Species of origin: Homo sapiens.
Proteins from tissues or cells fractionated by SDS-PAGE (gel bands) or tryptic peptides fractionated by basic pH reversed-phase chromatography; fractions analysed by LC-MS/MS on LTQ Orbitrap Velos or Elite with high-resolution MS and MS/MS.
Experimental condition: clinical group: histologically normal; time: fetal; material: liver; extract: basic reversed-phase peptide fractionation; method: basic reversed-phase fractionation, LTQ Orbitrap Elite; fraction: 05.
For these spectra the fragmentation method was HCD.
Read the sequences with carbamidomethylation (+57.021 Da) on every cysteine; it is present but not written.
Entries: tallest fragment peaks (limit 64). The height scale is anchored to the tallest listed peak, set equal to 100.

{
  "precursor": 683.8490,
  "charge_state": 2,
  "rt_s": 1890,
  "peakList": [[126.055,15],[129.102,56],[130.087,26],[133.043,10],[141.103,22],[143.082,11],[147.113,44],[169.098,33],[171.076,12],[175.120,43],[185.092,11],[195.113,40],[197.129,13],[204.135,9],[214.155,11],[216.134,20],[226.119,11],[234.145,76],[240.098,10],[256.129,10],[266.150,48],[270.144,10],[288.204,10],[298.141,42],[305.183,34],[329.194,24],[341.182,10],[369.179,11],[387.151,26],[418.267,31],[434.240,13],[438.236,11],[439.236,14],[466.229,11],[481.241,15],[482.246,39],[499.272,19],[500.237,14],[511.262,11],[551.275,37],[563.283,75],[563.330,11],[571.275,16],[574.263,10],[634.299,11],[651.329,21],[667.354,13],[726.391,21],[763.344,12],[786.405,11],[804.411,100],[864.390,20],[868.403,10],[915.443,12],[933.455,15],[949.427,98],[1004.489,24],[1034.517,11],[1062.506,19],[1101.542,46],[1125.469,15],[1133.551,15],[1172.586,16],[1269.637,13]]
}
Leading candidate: PPAPAEPSSDLASK
Confidence: near certain
Other contenders: none close
Modifications: none
Chemical formula: C59H95N15O22
Theoretical neutral mass: 1365.6776 Da
Error: +4.3 ppm
Intensity explained: 70%
Bonds covered: 10 of 13
From protein: Ribosome-binding protein 1 (RRBP1, Q9P2E9)
Location: 1100-1113
Precursor neutral mass: 1365.683 Da
Order not fixed by the main ion series: P7-D10
Labelled peaks: 129.102 -> y1-H2O, 130.087 -> y1-NH3, 141.103 -> int. PA-CO, 147.113 -> y1, 169.098 -> int. PA, 185.092 -> int. PS, 195.113 -> b2, 216.134 -> y2-H2O, 234.145 -> y2, 266.150 -> b3, 298.141 -> int. PAE, 305.183 -> y3, 369.179 -> int. APAE, 387.151 -> int. PSSD, 418.267 -> y4, 434.240 -> b5, 466.229 -> int. PAPAE, 500.237 -> int. PSSDL, 551.275 -> y11++, 563.283 -> b6, 571.275 -> int. PSSDLA, 786.405 -> y8-H2O, 804.411 -> y8, 915.443 -> y9-H2O, 933.455 -> y9, 949.427 -> b10, 1004.489 -> y10, 1034.517 -> a11, 1062.506 -> b11, 1101.542 -> y11, 1133.551 -> b12, 1172.586 -> y12, 1269.637 -> y13